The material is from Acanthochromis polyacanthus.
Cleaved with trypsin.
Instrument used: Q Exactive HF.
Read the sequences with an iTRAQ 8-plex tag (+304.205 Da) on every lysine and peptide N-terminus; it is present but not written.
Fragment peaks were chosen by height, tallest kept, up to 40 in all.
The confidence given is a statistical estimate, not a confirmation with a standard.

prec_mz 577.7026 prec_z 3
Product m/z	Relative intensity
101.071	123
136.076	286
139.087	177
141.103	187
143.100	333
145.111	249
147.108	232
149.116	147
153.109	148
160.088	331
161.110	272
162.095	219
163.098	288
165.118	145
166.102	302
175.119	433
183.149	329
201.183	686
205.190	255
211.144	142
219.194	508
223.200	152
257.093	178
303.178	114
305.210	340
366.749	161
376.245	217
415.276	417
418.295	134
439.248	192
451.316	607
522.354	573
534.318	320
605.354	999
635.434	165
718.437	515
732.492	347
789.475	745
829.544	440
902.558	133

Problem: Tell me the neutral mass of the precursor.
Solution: By the relation M = (m/z − 1.00728) × 3, M is 1730.086 Da.

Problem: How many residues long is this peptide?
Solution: Residues: 12.

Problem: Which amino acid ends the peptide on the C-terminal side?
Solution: It is lysine (K).

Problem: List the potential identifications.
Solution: SAAAIALPPIAK
Est. probability: 0.99

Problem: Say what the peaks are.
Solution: 183.15 (int(LP-CO)) | 211.14 (int(LP)) | 305.21 (whole tag) | 366.75 (y4++) | 415.28 (y5++) | 451.32 (y1+) | 522.35 (y2+) | 534.32 (b3+) | 605.35 (b4+) | 635.43 (y3+) | 718.44 (b5+) | 732.49 (y4+) | 789.48 (b6+) | 829.54 (y5+) | 902.56 (b7+)

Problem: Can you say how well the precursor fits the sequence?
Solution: The m/z calculates to 577.7045, so the error is -3.2 ppm.

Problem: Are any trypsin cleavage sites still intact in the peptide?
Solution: No missed sites.